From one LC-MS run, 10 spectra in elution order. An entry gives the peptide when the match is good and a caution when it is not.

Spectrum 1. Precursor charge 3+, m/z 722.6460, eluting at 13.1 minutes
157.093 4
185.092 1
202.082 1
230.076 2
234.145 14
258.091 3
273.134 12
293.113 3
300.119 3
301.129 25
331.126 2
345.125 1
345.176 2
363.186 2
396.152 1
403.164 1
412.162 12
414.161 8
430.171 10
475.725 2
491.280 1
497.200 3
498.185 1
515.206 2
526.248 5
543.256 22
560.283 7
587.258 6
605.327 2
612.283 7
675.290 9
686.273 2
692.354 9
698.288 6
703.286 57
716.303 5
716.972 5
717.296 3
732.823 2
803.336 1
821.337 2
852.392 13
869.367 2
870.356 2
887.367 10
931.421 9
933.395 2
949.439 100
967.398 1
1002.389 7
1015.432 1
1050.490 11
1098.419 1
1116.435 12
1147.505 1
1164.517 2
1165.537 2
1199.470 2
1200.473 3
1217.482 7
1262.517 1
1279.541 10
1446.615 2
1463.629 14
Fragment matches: 949.439 = y8, 703.286 = b5, 301.129 = b2, 543.256 = b4, 1463.629 = y13, 234.145 = y2, 852.392 = y7, 273.134 = a2, 412.162 = b3-H2O, 1116.435 = b9, 1050.490 = y9, 430.171 = b3, 1279.541 = y11, 887.367 = b7, 692.354 = y6, 675.290 = y12-NH3 2+, 931.421 = y8-H2O, 414.161 = int(PSN[Deamidated]N), 1002.389 = b8, 1217.482 = b10, 587.258 = int(PC[Carbamidomethyl]SNK), 716.303 = int(PC[Carbamidomethyl]SNKE), 716.972 = prec-NH3 3+, 258.091 = int(C[Carbamidomethyl]P), 1200.473 = b10-NH3, 293.113 = int(YE), 300.119 = int(PSN[Deamidated]), 345.176 = y3-H2O, 230.076 = int(N[Deamidated]N), 1164.517 = y10, 515.206 = int(PSN[Deamidated]NT), 1199.470 = b10-H2O, 605.327 = y5, 869.367 = b7-H2O, 363.186 = y3, 331.126 = int(N[Deamidated]NT), 1446.615 = y13-NH3, 933.395 = y16 2+, 491.280 = y4, 1262.517 = y11-NH3, 803.336 = y14-H2O 2+, 403.164 = int(ELC[Carbamidomethyl]), 1098.419 = b9-H2O, 202.082 = int(SN), 1147.505 = y10-NH3, 185.092 = int(PS)
Potential peptides:
- HYELC[Carbamidomethyl]PSN[Deamidated]NTPC[Carbamidomethyl]SNKESK (very likely)
Mods: carbamidomethylation on C5, deamidation on N8 and carbamidomethylation on C12 | Calculated mass: 2164.9154 Da | Intensity explained: 89% | Protein: Uncharacterized protein (SMACR_05495, A0A8S8ZTU5) | Protein's organism: Sordaria macrospora

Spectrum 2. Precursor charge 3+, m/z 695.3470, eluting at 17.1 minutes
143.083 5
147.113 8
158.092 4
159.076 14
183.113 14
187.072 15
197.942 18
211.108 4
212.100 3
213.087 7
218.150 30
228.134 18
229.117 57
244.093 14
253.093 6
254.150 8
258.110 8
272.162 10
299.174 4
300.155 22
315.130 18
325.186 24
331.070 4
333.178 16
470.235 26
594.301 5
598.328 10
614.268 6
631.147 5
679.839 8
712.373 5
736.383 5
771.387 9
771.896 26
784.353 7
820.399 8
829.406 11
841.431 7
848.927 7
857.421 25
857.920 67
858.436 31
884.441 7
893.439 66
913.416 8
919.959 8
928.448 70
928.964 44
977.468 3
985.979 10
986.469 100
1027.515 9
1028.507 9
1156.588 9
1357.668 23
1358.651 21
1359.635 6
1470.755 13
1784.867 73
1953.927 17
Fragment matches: none made
Potential peptides: not identified

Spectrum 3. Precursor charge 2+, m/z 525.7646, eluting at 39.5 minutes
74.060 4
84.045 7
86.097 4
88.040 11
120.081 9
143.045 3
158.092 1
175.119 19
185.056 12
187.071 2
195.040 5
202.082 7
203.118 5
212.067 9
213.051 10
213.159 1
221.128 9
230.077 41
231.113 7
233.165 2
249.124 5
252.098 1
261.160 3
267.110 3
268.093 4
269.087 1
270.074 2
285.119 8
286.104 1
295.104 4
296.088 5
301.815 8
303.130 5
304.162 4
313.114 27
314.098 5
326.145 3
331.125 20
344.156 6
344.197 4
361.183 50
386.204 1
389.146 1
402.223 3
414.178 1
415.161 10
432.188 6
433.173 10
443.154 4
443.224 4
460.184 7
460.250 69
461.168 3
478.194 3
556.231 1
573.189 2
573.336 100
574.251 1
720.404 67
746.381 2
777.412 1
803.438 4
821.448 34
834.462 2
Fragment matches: 573.336 = y5, 460.250 = y4, 720.404 = y6, 361.183 = y3, 230.077 = b2, 821.448 = y7, 313.114 = b3-H2O, 331.125 = b3, 175.119 = y1, 88.040 = a1, 213.051 = b2-NH3, 120.081 = F immonium, 212.067 = b2-H2O, 221.128 = int(TF-CO), 84.045 = E-H2O immonium, 231.113 = int(TF-H2O), 460.184 = b4-H2O, 202.082 = a2, 344.156 = y3-NH3, 249.124 = int(TF), 303.130 = a3, 314.098 = b3-NH3, 74.060 = T immonium, 443.224 = y4-NH3, 304.162 = y2, 86.097 = L/I immonium, 803.438 = y7-H2O, 461.168 = b4-NH3, 261.160 = int(FL), 478.194 = b4, 402.223 = y7-H2O 2+, 233.165 = int(FL-CO), 187.071 = int(GE), 158.092 = y1-NH3, 574.251 = b5-NH3, 213.159 = int(LV)
Potential peptides:
- N[Deamidated]NTFLVGER (likely)
- NN[Deamidated]TFLVGER (long shot)
Too few site-determining ions to place the modification firmly.
Protein: Uncharacterized protein (SMACR_02671, A0A8S9A356) | Protein's organism: Sordaria macrospora

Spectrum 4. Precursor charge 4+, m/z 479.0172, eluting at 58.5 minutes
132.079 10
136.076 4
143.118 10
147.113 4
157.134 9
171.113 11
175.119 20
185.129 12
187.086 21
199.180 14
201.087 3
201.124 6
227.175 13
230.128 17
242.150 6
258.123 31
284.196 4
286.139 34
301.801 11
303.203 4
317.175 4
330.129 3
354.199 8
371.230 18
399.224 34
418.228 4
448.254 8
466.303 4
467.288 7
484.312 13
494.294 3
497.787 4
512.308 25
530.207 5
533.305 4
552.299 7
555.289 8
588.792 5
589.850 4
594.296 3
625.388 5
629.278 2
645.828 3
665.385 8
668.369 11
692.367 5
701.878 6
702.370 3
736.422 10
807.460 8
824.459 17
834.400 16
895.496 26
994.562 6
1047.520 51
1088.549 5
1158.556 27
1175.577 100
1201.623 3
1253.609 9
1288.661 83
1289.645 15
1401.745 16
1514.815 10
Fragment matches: 1175.577 = y9, 1288.661 = y10, 1047.520 = y8, 399.224 = b4, 286.139 = b3, 1158.556 = y9-NH3, 512.308 = b5, 175.119 = y1, 371.230 = a4, 834.400 = y6, 1401.745 = y11, 199.180 = int(IL-CO), 227.175 = int(IL), 484.312 = a5, 171.113 = b2, 143.118 = a2, 242.150 = int(LQ), 625.388 = b6, 494.294 = b5-H2O
Potential peptides:
- LGDILILQGRPC[Cysteinyl]QVIR (very likely)
Mods: cysteinylation on C12 | Calculated mass: 1912.0387 Da | Intensity explained: 58% | Protein: Translation elongation factor IF5A C-terminal domain-containing protein (SMACR_01601, A0A8S8ZZ67) | Protein's organism: Sordaria macrospora

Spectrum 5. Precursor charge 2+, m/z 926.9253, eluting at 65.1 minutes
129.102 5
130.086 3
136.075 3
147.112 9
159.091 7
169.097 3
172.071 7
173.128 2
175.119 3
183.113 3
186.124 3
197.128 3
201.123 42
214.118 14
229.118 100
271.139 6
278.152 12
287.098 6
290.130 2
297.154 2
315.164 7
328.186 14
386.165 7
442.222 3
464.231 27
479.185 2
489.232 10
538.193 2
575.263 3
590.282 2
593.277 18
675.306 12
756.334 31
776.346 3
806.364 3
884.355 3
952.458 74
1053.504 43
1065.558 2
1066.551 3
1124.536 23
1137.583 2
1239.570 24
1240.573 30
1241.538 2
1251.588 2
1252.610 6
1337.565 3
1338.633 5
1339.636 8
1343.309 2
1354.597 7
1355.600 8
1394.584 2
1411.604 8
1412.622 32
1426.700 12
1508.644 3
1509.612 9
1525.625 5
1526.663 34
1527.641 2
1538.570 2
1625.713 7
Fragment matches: 229.118 = b2, 952.458 = y7, 1053.504 = y8, 201.123 = a2, 756.334 = y5, 1240.573 = y10 isotope, 464.231 = y3, 1239.570 = y10, 1124.536 = y9, 593.277 = y4, 328.186 = b3, 214.118 = int(VN), 278.152 = y2, 489.232 = int(PVYE), 147.112 = y1, 1355.600 = y11 isotope, 1411.604 = y12, 159.091 = W immonium, 1354.597 = y11, 386.165 = int(VNGD), 172.071 = int(NG), 287.098 = int(NGD), 271.139 = int(VNG), 129.102 = y1-H2O, 1508.644 = y13-NH3, 186.124 = int(VN-CO), 442.222 = b4, 136.075 = Y immonium, 130.086 = y1-NH3, 575.263 = y4-H2O, 1337.565 = y11-NH3, 197.128 = int(PV), 884.355 = b9-NH3, 1394.584 = y12-NH3
Potential peptides:
- VEVNGDN[Deamidated]ATPVYEWMK (near certain)
Mods: deamidation on N7 | Calculated mass: 1851.8349 Da | Intensity explained: 75% | Protein: Glutathione peroxidase (SMACR_06594, A0A8S8ZXK0) | Protein's organism: Sordaria macrospora

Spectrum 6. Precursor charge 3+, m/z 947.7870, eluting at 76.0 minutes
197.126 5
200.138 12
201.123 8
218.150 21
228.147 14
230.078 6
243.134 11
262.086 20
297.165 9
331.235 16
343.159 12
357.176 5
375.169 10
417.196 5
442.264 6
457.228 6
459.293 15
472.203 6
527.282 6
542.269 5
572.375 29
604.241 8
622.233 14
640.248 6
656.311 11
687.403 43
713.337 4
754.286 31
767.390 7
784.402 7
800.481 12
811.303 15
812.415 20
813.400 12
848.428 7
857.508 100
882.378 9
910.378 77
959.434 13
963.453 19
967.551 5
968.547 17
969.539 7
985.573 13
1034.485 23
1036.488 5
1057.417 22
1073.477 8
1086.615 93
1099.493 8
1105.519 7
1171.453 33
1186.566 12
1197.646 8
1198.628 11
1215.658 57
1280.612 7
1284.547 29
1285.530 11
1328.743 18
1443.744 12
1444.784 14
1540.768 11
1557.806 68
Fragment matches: 857.508 = y8, 1086.615 = y10, 910.378 = b9, 1557.806 = y14, 1215.658 = y11, 687.403 = y6, 1171.453 = b11, 754.286 = b7, 572.375 = y5, 1284.547 = b12, 1057.417 = b10, 218.150 = y2, 812.415 = b9-H3PO4, 262.086 = int(M[Oxidation]N), 1328.743 = y12, 968.547 = y9-NH3, 331.235 = y3, 459.293 = y4, 811.303 = b8, 228.147 = b2, 622.233 = b6-H2O, 985.573 = y9, 959.434 = b10-H3PO4, 1186.566 = b12-H3PO4, 800.481 = y7, 1443.744 = y13, 200.138 = y2-H2O, 343.159 = int(IND), 243.134 = int(LE), 656.311 = b7-H3PO4, 1198.628 = y11-NH3, 1540.768 = y14-NH3, 375.169 = int(M[Oxidation]NI), 297.165 = b3-H3PO4, 882.378 = a9, 1197.646 = y11-H2O, 201.123 = y2-NH3, 1073.477 = b11-H3PO4, 640.248 = b6, 230.078 = int(ND), 472.203 = int(NDLE), 442.264 = y4-NH3, 542.269 = b6-H3PO4, 967.551 = y9-H2O, 357.176 = b8-H3PO4 2+, 713.337 = b8-H3PO4
Potential peptides:
- RAS[Phospho]SSANGVM[Oxidation]NINDLETQGIDLQIAK (toss-up)
- RASS[Phospho]SANGVM[Oxidation]NINDLETQGIDLQIAK (long shot)
- RASSS[Phospho]ANGVM[Oxidation]NINDLETQGIDLQIAK (long shot)
Too few site-determining ions to place the modification firmly.
Protein: Uncharacterized protein (SMACR_00711, A0A8S8ZSX0) | Protein's organism: Sordaria macrospora

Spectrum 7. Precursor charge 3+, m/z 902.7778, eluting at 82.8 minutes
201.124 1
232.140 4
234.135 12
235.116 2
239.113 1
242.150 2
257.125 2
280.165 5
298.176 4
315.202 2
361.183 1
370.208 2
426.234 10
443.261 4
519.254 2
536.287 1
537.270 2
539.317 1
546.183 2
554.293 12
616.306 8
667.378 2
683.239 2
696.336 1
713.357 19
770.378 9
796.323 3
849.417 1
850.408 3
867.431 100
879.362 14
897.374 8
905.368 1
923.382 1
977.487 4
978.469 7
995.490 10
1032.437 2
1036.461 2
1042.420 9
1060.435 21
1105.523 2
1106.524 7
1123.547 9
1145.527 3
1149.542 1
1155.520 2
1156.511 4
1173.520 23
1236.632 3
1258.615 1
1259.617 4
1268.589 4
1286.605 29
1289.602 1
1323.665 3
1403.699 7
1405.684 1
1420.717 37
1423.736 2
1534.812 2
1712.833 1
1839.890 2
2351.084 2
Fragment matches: 867.431 = y9, 1420.717 = y14, 1286.605 = b10, 1173.520 = b9, 1060.435 = b8, 713.357 = y7, 879.362 = b7-H2O, 554.293 = int(PSLQQ), 426.234 = int(PSLQ), 995.490 = y10, 1042.420 = b8-H2O, 1123.547 = y11, 770.378 = y8, 897.374 = b7, 616.306 = y6, 1403.699 = y14-NH3, 978.469 = y10-NH3, 1106.524 = y11-NH3, 280.165 = int(LPS-H2O), 977.487 = y10-H2O, 232.140 = y2, 1268.589 = b10-H2O, 298.176 = int(LPS), 796.323 = b6, 850.408 = y9-NH3, 1145.527 = a9, 1323.665 = y13, 1236.632 = y12, 257.125 = int(QQ), 235.116 = b2, 519.254 = y5, 546.183 = int(PW[Dioxidation]DD), 242.150 = int(LQ), 1032.437 = a8, 1839.890 = b15, 683.239 = b5, 1155.520 = b9-H2O, 370.208 = int(LQQ), 361.183 = y3, 1258.615 = a10, 201.124 = int(SL), 696.336 = y7-NH3, 849.417 = y9-H2O
Potential peptides:
- HPW[Dioxidation]DDITYLLPSLQQPGPPGTEGR (very likely)
Mods: dioxidation on W3 | Calculated mass: 2705.3085 Da | Intensity explained: 89% | Protein: ATP citrate synthase (acl1, A0A8S8ZNB4) | Protein's organism: Sordaria macrospora

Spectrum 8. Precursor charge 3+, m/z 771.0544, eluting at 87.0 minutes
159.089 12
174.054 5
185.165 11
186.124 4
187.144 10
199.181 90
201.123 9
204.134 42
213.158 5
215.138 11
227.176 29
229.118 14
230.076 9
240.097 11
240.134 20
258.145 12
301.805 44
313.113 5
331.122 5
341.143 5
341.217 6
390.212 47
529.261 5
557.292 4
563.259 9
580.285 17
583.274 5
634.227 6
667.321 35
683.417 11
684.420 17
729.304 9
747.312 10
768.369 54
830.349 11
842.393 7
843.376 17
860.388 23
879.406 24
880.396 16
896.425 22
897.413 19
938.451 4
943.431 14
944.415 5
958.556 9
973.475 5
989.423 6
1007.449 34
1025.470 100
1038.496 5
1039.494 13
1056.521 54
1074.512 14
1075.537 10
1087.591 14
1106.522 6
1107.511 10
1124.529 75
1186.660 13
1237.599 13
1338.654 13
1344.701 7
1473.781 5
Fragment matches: 1025.470 = y8, 199.181 = a2, 1124.529 = y9, 1056.521 = b10-H2O, 768.369 = y6, 390.212 = y3, 204.134 = y2, 667.321 = y5, 1007.449 = y8-H2O, 227.176 = b2, 879.406 = y7-NH3, 860.388 = b8, 896.425 = y7, 580.285 = y4, 843.376 = b8-NH3, 1074.512 = b10, 229.118 = int(VE), 1237.599 = y10, 1338.654 = y11, 159.089 = W immonium, 215.138 = int(TL), 185.165 = int(LV-CO), 1107.511 = y9-NH3, 187.144 = int(TL-CO), 563.259 = y4-NH3, 201.123 = int(VE-CO), 230.076 = int(ND), 842.393 = b8-H2O, 1106.522 = y9-H2O, 341.217 = b3, 313.113 = int(NDT-H2O), 331.122 = int(NDT), 973.475 = b9, 213.158 = int(LV), 186.124 = y2-H2O, 557.292 = b5
Potential peptides:
- LINDTSDTLTLVEQTSW[Trp->Kynurenin]WGK (very likely)
Mods: oxidation to kynurenine on W17 | Calculated mass: 2310.1380 Da | Intensity explained: 73% | Protein: Fruit body lectin homologue (tap1, Q50IV4) | Protein's organism: Sordaria macrospora

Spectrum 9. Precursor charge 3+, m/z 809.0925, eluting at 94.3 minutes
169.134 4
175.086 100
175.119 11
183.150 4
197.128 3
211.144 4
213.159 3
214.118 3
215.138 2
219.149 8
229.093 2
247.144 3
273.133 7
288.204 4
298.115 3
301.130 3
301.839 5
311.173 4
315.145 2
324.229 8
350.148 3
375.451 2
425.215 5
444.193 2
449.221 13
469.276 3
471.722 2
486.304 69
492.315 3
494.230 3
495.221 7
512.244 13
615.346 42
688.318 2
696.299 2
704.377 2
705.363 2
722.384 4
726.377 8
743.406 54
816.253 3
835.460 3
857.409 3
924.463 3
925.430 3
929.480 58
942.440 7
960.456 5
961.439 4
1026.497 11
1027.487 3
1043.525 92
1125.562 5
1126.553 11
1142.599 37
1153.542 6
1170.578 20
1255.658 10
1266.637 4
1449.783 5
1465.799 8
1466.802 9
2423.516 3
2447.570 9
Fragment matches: 1043.525 = y8, 486.304 = y4, 929.480 = y7, 743.406 = y6, 615.346 = y5, 1142.599 = y9, 1170.578 = b10, 512.244 = int(PVNNS), 449.221 = b3, 1026.497 = y8-NH3, 175.119 = y1, 1255.658 = y10, 1466.802 = y12 isotope, 324.229 = int(PLL), 726.377 = y6-NH3, 1465.799 = y12, 219.149 = a2, 942.440 = b8-H2O, 273.133 = int(NW-CO), 1125.562 = y9-NH3, 425.215 = int(PVNN), 960.456 = b8, 211.144 = int(PL), 311.173 = int(PVN), 288.204 = y2, 1266.637 = b11-NH3, 183.150 = int(PL-CO), 169.134 = int(PV-CO), 213.159 = int(LV), 301.130 = int(NW), 469.276 = y4-NH3, 197.128 = int(PV), 214.118 = int(VN), 350.148 = int(FW[Oxidation]), 247.144 = b2, 215.138 = int(TL), 229.093 = int(NN), 315.145 = int(WQ)
Potential peptides:
- VFW[Oxidation]PVNNSPLLVNWQEPTLR (likely)

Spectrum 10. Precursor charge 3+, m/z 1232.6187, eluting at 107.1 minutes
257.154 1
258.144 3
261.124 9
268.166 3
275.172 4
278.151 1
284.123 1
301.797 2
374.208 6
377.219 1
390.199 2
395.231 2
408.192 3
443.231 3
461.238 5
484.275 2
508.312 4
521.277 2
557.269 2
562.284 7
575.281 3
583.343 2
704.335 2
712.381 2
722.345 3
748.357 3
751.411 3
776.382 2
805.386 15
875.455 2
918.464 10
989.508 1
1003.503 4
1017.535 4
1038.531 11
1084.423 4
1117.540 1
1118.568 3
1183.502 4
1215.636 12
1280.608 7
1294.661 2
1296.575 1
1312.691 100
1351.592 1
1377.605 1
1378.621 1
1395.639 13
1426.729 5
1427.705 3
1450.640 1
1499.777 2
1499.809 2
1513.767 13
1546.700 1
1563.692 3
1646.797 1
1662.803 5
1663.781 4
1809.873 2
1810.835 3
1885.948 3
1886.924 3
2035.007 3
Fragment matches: 1312.691 = y12, 805.386 = y7, 1395.639 = b12, 1513.767 = y14, 1215.636 = y11, 918.464 = y8, 261.124 = int(PY), 562.284 = y5, 1280.608 = b11, 374.208 = int(PYL), 461.238 = y4, 1662.803 = b15, 1426.729 = y13, 275.172 = y2, 1003.503 = b9, 1017.535 = y9, 508.312 = int(PPTVI), 268.166 = int(PAV), 443.231 = y4-H2O, 748.357 = y6, 408.192 = int(FPY), 575.281 = int(PYLSN), 258.144 = y2-NH3, 1118.568 = y10, 390.199 = y3, 583.343 = b6, 875.455 = b8, 521.277 = int(FPYL), 712.381 = b7, 1294.661 = y12-H2O, 484.275 = b5, 1809.873 = b16, 395.231 = int(PPTV), 284.123 = int(DPA), 1546.700 = b14-NH3, 1378.621 = b12-NH3, 1377.605 = b12-H2O, 1117.540 = b10
Potential peptides:
- VIVN[Deamidated]GVEYQNYDPAVFPYLSNPPTVIGWTADQK (very likely)
Mods: deamidation on N4 | Calculated mass: 3694.8195 Da | Intensity explained: 80% | Protein: lytic cellulose monooxygenase (C4-dehydrogenating) (SMACR_05160, A0A8S8ZQW6) | Protein's organism: Sordaria macrospora

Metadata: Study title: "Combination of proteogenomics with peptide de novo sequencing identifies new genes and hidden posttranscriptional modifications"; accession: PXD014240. The sample is from Sordaria macrospora. Conditions of this sample: strain: R19027 (wild type); genotype: wild type; genome: PRJNA391581; material: mycelium; time: 7 days; medium: BMM liquid medium; method: trypsin digestion, pH 8. Digestion was done with trypsin.